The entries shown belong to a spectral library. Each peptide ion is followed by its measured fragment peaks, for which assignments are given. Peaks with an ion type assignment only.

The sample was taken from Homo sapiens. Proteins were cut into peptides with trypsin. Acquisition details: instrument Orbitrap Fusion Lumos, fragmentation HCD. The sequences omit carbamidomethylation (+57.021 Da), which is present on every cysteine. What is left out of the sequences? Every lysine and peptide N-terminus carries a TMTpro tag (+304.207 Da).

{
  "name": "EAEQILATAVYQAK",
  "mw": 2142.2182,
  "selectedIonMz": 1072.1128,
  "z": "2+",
  "peak_list": {"305.21": [570, "tag ion"], "434.26": [247, "b1"], "451.32": [1000, "y1"], "522.36": [310, "y2"], "634.34": [291, "b3"], "762.39": [555, "b4"], "813.48": [471, "y4"], "875.48": [556, "b5"], "988.56": [526, "b6"], "1059.60": [306, "b7"], "1063.10": [274, "prec-H2O^2"], "1084.63": [247, "y7"], "1213.67": [424, "b9-H2O"], "1268.75": [275, "y9"]}
}
Match confidence: very high

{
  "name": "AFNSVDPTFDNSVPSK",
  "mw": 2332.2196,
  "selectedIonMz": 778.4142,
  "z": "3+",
  "peak_list": {"120.08": [43, "Imm-F"], "305.21": [26, "tag ion"], "318.21": [116, "y3^2"], "376.25": [55, "b1"], "451.32": [137, "y1"], "461.20": [89, "int(DPTF)"], "523.32": [40, "b2"], "538.35": [128, "y2"], "575.25": [25, "int(PTFDN)"], "617.39": [24, "y3-H2O"], "635.40": [1000, "y3"], "637.36": [53, "b3"], "662.28": [27, "int(PTFDNS)"], "706.38": [27, "b4-H2O"], "724.39": [103, "b4"], "734.47": [46, "y4"], "795.47": [38, "a5"], "805.45": [48, "b5-H2O"], "823.46": [217, "b5"], "921.46": [26, "b6-NH3"], "938.49": [633, "b6"], "1118.58": [41, "b8-H2O"], "1136.59": [83, "b8"], "1283.66": [24, "b9"], "1398.69": [33, "b10"]}
}
Match confidence: very high

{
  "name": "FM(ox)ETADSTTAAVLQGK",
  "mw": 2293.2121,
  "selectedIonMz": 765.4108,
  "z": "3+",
  "peak_list": {"451.32": [287, "y1"], "452.28": [68, "b1"], "508.34": [1000, "y2"], "599.32": [74, "b2"], "618.39": [73, "y3-H2O"], "619.37": [186, "y3-NH3"], "636.40": [565, "y3"], "728.36": [139, "b3"], "749.48": [571, "y4"], "829.41": [125, "b4"], "848.55": [175, "y5"], "900.44": [205, "b5"], "919.59": [92, "y6"], "1015.47": [286, "b6"], "1102.50": [106, "b7"], "1203.55": [66, "b8"], "1446.67": [103, "b11"]}
}
Match confidence: very high